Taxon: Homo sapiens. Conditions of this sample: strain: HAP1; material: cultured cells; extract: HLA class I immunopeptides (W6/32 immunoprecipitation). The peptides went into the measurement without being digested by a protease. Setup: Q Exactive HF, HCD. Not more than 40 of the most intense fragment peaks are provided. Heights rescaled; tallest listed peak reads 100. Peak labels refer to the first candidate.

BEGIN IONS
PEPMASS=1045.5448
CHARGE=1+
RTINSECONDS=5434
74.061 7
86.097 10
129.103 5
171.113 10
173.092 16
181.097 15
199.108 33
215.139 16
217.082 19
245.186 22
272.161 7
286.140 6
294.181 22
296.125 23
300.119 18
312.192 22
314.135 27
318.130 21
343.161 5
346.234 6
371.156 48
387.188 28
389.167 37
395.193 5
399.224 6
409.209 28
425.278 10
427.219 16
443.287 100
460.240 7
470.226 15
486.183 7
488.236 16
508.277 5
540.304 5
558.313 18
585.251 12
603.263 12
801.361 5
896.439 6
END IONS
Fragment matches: 74.06 -> imm. T; 86.10 -> imm. L/I; 171.11 -> int(AV); 173.09 -> int(TA); 181.10 -> int(PT-H2O); 199.11 -> int(PT); 215.14 -> int(TL); 217.08 -> b2; 245.19 -> y2; 272.16 -> int(TAV); 286.14 -> int(AVD); 294.18 -> int(PTL-H2O); 296.13 -> int(DPT-H2O); 312.19 -> int(PTL); 314.14 -> int(DPT); 318.13 -> b3; 346.23 -> y3; 387.19 -> int(TAVD); 389.17 -> b4; 425.28 -> y4-H2O; 427.22 -> int(DPTL); 443.29 -> y4; 460.24 -> a5; 470.23 -> b5-H2O; 488.24 -> b5; 540.30 -> y5-H2O; 558.31 -> y5; 585.25 -> b6-H2O; 603.26 -> b6; 801.36 -> b8; 896.44 -> b9-H2O
Candidate peptides: {"SETAVDPTLL": 0.99}
Modified residues: none
Share of listed intensity explained: 82%
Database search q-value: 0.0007